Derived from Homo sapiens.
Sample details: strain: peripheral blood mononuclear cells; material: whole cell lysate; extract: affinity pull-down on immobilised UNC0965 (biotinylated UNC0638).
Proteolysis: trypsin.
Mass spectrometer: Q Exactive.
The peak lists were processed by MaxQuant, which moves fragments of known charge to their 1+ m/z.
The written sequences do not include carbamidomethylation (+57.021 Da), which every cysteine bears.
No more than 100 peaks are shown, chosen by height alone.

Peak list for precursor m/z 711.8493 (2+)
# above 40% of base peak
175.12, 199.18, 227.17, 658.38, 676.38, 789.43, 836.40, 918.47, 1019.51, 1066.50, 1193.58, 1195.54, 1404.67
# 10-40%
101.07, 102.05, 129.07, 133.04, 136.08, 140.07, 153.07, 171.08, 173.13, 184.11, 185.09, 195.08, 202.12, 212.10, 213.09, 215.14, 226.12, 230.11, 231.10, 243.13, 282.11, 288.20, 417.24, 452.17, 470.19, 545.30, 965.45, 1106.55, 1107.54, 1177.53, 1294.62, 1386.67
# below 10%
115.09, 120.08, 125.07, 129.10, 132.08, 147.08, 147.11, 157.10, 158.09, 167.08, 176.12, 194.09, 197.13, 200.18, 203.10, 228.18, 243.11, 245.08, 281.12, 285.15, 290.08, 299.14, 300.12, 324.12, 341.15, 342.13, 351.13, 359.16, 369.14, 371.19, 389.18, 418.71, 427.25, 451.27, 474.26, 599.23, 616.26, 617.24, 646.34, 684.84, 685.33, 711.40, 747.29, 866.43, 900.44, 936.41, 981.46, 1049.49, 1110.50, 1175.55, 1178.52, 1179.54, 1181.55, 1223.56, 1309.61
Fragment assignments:
1193.58 y10
789.43 y6
918.47 y7
658.38 y5
175.12 y1
1019.51 y8
288.20 y2
545.30 y4
212.10 b2-H2O
213.09 b2-NH3
1106.55 y9
230.11 b2
1294.62 y11
102.05 imm. E
101.07 a1
202.12 a2
417.24 y3
158.09 y1-NH3
300.12 b3-NH3
299.14 b3-H2O
616.26 b6-H2O
617.24 b6-NH3
747.29 b7-H2O
176.12 y1 M+1
371.19 internal-LQE
Plausible peptides:
1) QTSSTEMLQEIR	99%
Intensity explained: 37%
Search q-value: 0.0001
Protein match: Ras and Rab interactor 3 (RIN3, Q8TB24)
Residues: 634-645
Observed mass: 1421.684 Da